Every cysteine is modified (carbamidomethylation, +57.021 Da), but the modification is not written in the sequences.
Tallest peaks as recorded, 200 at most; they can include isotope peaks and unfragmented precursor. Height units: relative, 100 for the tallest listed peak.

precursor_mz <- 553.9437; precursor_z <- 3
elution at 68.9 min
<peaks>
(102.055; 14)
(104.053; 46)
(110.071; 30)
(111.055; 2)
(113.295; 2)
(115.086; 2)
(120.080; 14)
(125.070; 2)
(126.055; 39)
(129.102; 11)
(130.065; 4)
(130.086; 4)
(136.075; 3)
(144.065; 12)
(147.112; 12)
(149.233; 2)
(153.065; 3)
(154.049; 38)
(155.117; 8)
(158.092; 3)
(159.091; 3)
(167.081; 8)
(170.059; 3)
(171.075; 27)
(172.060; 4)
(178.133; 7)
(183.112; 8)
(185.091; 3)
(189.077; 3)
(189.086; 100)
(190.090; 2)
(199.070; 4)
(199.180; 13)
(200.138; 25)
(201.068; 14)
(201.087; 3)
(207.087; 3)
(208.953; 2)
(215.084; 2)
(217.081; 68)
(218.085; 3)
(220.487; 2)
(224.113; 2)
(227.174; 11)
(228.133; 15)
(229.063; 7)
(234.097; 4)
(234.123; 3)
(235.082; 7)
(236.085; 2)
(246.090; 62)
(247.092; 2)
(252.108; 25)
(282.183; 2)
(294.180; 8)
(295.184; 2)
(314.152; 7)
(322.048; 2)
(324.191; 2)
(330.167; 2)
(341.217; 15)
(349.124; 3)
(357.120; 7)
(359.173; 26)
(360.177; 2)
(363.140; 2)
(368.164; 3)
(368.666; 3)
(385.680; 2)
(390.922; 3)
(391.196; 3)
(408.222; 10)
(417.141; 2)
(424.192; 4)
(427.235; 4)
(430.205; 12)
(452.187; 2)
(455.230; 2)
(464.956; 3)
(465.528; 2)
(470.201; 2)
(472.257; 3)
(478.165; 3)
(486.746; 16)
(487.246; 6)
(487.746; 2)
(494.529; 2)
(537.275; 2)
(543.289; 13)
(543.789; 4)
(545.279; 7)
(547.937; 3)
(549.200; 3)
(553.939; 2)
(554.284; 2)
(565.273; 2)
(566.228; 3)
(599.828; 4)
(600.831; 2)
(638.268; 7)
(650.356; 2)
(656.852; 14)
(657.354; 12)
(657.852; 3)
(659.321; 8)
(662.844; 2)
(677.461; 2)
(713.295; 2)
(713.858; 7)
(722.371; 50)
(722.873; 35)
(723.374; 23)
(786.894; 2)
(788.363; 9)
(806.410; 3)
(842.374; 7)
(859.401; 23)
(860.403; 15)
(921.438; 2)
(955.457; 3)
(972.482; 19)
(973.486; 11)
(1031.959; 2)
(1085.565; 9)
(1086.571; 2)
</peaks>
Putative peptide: SEMNLLLAENHNFK (0.99)
Modified residues: none
Cleavages seen: 13 of 13
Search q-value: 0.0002
Precursor neutral mass: 1658.809 Da
Assigned peaks: 102.055 -> imm E; 104.053 -> imm M; 110.071 -> imm H; 120.080 -> imm F; 129.102 -> y1-H2O; 130.086 -> y1-NH3; 147.112 -> y1; 189.086 -> a2; 190.090 -> a2 13C; 199.070 -> b2-H2O; 199.180 -> int LL-CO; 200.138 -> int NL-CO; 201.087 -> int AE; 217.081 -> b2; 218.085 -> b2 13C; 224.113 -> int NH-CO; 227.174 -> int LL; 228.133 -> int NL; 246.090 -> int MN; 247.092 -> int MN 13C; 252.108 -> int NH; 294.180 -> y2; 295.184 -> y2 13C; 330.167 -> y5²⁺; 341.217 -> int NLL; 359.173 -> int MNL; 360.177 -> int MNL 13C; 385.680 -> y6-H2O²⁺; 391.196 -> y3-NH3; 408.222 -> y3; 430.205 -> y7²⁺; 452.187 -> int AENH; 472.257 -> int MNLL; 486.746 -> y8²⁺; 487.246 -> y8²⁺ 13C; 487.746 -> y8²⁺ 13C2; 543.289 -> y9²⁺; 543.789 -> y9²⁺ 13C; 545.279 -> y4; 547.937 -> precursor-H2O³⁺; 553.939 -> precursor³⁺; 599.828 -> y10²⁺; 656.852 -> y11²⁺; 657.354 -> y11²⁺ 13C; 657.852 -> y11²⁺ 13C2; 659.321 -> y5; 713.858 -> y12-NH3²⁺; 722.371 -> y12²⁺; 722.873 -> y12²⁺ 13C; 723.374 -> y12²⁺ 13C2; 786.894 -> y13²⁺; 788.363 -> y6; 842.374 -> y7-NH3; 859.401 -> y7; 860.403 -> y7 13C; 955.457 -> y8-NH3; 972.482 -> y8; 973.486 -> y8 13C; 1085.565 -> y9; 1086.571 -> y9 13C

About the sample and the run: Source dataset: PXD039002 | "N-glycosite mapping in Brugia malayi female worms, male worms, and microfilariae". The sample derives from Brugia malayi. The sample: material: whole worms; time: adult female; treatment: PNGase F deglycosylation in 18O water; extract: total tryptic peptides (no enrichment). Digest: trypsin. Fragmentation by HCD; spectra measured on Q Exactive.